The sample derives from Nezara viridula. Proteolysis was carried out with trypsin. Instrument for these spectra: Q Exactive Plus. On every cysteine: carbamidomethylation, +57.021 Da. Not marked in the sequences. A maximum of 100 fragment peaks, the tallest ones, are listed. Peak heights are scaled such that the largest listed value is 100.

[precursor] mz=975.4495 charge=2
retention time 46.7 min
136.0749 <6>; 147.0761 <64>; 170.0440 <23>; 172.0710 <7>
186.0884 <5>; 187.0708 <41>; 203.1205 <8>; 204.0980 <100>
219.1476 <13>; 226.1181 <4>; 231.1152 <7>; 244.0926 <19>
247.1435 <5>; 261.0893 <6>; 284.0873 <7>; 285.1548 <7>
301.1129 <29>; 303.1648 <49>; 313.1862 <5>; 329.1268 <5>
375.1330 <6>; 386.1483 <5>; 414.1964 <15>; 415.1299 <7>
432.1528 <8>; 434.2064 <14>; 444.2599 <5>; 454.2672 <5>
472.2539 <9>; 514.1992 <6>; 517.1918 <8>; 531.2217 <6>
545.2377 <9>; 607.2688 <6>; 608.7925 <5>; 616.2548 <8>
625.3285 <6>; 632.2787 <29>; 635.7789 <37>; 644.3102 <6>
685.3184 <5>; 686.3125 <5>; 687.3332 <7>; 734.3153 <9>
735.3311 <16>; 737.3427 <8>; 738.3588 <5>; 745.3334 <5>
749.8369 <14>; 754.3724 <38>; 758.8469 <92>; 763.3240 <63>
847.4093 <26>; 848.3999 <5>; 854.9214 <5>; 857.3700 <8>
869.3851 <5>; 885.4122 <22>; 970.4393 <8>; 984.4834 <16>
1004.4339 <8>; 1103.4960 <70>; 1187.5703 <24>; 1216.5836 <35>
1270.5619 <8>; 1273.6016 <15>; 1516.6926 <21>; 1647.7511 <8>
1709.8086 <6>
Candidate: FVGPACMPSGVLGNEMVGQ
How sure: 0.99
Modified residues: only the fixed ones
Formula: C83H132N22O26S3
Calculated mass: 1948.8845 Da
Error: -0.0 ppm
Matched intensity: 64%
Backbone bonds with an ion: 12 of 18
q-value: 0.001
Neutral mass: 1948.884 Da
Specificity: one end was not made by the enzyme
Peak labels:
204.10	y2
1103.50	b11
147.08	y1
763.32	b7
303.16	y3
187.07	y2-NH3
1216.58	b12
632.28	b6
301.11	int. GNE
1187.57	y12
1516.69	b15
244.09	int. NE
735.33	a7
414.20	int. LGNE
1273.60	b13
434.21	y4
219.15	a2
734.32	y7
545.24	y5-H2O
472.25	b5
432.15	int. GNEM
203.12	int. MV-CO
1004.43	b10
1647.75	b16
172.07	int. GN
285.15	y3-H2O
231.12	int. MV
375.13	int. NEM
261.09	int. EM
329.13	int. PAC
444.26	a5
454.27	int. PSGVL
186.09	y2-H2O
386.15	int. GPAC
247.14	b2
226.12	int. GPA